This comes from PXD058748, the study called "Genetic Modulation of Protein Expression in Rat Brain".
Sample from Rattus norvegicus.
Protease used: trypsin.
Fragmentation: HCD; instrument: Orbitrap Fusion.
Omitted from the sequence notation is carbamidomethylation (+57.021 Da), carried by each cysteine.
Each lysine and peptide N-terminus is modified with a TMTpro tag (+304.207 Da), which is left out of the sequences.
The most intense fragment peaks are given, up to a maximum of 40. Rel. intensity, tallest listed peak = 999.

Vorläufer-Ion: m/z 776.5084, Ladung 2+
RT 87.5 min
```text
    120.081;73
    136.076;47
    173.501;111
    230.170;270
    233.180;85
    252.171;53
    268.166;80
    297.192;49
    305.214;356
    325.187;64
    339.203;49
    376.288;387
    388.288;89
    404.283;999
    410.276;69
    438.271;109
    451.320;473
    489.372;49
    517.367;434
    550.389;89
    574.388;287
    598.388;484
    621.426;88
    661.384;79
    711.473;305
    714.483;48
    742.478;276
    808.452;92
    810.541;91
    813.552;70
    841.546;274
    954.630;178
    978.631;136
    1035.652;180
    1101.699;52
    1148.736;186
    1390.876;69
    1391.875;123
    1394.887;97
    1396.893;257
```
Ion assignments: y1 +K = 451.320, y2 +F = 598.388, y3 +I = 711.473, y4 +V = 810.541, y6 +PA = 978.631, y7 +G = 1035.652, y8 +L = 1148.736, b1 +V = 404.283, b2 +L = 517.367, b3 +G = 574.388, b5 +PA = 742.478, b6 +V = 841.546, b7 +I = 954.630, b8 +F = 1101.699, a1 = 376.288, a2 = 489.372, a5 = 714.483, a6 = 813.552, int(LGP) = 268.166, int(GPAV) = 325.187, int(LGPA) = 339.203, immonium F = 120.081, whole tag = 305.214
Likeliest peptide: VLGPAVIFK
Estimated probability: 99%
Modified residues: only the fixed ones
Monoisotopic mass: 1551.0045 Da
Cleavages seen: 7 of 8
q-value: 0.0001
Source protein: Receptor-type tyrosine-protein phosphatase N2 (Ptprn2, Q63475)
Position in protein: 538-546
Observed mass: 1551.002 Da